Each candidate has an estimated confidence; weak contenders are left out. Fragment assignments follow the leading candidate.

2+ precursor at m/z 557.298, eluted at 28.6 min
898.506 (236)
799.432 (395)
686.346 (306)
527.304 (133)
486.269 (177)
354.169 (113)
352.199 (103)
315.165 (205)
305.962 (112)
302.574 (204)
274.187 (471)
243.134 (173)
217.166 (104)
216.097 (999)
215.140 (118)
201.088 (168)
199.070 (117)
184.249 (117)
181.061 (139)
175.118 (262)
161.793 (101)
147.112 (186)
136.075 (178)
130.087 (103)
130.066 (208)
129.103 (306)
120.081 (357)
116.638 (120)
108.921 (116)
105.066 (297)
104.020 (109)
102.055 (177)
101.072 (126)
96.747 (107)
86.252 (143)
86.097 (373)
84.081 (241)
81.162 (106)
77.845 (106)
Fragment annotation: 216.10 -> b2 | 274.19 -> y2 | 799.43 -> y7 | 86.10 -> immonium L/I | 686.35 -> y6 | 175.12 -> y1 | 898.51 -> y8 | 315.17 -> b3 | 486.27 -> y4 | 102.06 -> immonium E | 201.09 -> internal-AE | 101.07 -> immonium Q | 199.07 -> b2-NH3
Leading candidate: SQVIAEPDVR (prob. 0.99)
Modified residues: none; Explained intensity: 49%; Bond coverage: 6 of 9; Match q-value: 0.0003; Protein match: BSD domain-containing protein (ASPBRDRAFT_278438, A0A1L9UCQ2); Residues: 59-68; Protein's organism: Aspergillus brasiliensis; Residues whose order the peaks leave open: S1-Q2, A5-E6, P7-D8

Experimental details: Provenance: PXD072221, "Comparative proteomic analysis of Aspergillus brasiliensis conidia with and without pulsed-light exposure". The specimen is from Aspergillus brasiliensis CBS 101740. Recorded for this sample: strain: CBS 101740; material: conidia; treatment: untreated control; dose: 0 J/cm2. The digestion used trypsin. Spectra from Q Exactive HF.